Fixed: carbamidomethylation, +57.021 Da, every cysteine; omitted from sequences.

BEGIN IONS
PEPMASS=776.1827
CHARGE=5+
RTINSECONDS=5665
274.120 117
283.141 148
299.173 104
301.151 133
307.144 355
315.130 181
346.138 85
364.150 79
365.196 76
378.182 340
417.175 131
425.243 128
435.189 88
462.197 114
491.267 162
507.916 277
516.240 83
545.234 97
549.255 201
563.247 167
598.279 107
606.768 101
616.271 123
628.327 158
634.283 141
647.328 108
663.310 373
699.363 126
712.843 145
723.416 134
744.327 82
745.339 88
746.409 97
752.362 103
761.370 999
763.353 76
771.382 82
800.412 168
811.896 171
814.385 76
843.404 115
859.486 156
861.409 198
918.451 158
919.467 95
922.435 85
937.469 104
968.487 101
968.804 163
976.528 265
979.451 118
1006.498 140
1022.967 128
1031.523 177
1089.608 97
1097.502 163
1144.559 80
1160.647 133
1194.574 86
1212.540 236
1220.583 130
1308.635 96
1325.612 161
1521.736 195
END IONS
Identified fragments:
| m/z | ion |
|---|---|
| 283.141 | int. PGQ |
| 299.173 | int. AQV |
| 301.151 | int. TAQ |
| 307.144 | y(2)+ |
| 315.130 | b(4)+ |
| 346.138 | int. DFT-H2O |
| 364.150 | int. DFT |
| 365.196 | int. LNH |
| 378.182 | y(3)+ |
| 425.243 | int. PVLD |
| 435.189 | int. ADFT |
| 462.197 | b(5)+ |
| 491.267 | y(4)+ |
| 507.916 | y(13)+++ |
| 545.234 | b(6)-H2O+ |
| 549.255 | y(9)++ |
| 563.247 | b(6)+ |
| 606.768 | y(10)++ |
| 616.271 | b(7)-H2O+ |
| 628.327 | y(5)+ |
| 634.283 | b(7)+ |
| 663.310 | y(11)++ |
| 699.363 | y(6)+ |
| 712.843 | y(12)++ |
| 744.327 | b(8)-H2O+ |
| 752.362 | y(13)-H2O++ |
| 761.370 | y(13)++ |
| 800.412 | y(7)+ |
| 811.896 | y(14)++ |
| 843.404 | b(9)-H2O+ |
| 861.409 | b(9)+ |
| 919.467 | y(8)-H2O+ |
| 937.469 | y(8)+ |
| 979.451 | y(17)++ |
| 1022.967 | y(18)++ |
| 1097.502 | y(9)+ |
| 1220.583 | y(22)++ |
| 1325.612 | y(11)+ |
| 1521.736 | y(13)+ |
Potential peptides:
- GAADFTAQVIVLNHPGQISN(deam)GYTPVLDCHTAHIACK [80%]

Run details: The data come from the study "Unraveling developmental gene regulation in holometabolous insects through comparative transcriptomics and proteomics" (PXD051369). Source species: Bombyx mori. Experimental condition: material: whole animal; time: pupa, day 3 post-pupation; stage: pupa. Enzyme: trypsin. MS/MS on Orbitrap Exploris 480, fragmentation by HCD.